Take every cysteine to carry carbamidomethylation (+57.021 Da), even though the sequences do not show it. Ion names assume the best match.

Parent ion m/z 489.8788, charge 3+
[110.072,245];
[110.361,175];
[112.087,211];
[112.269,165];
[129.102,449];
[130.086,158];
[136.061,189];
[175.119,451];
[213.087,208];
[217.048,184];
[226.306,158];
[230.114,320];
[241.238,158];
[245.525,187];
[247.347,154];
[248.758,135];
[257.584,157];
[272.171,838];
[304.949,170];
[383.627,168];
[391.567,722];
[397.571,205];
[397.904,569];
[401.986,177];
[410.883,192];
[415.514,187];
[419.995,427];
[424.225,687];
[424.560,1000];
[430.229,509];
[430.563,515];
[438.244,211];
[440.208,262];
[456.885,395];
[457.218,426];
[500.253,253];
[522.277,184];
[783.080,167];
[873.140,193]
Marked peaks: no ion series assigned
Peptide matches: unknown
Precursor neutral mass: 1466.615 Da

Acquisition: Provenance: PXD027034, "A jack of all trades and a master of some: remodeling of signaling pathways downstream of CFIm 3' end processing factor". Organism of origin: Homo sapiens. Sample conditions: material: cultured cells (cell line). MS/MS acquired on Q Exactive HF.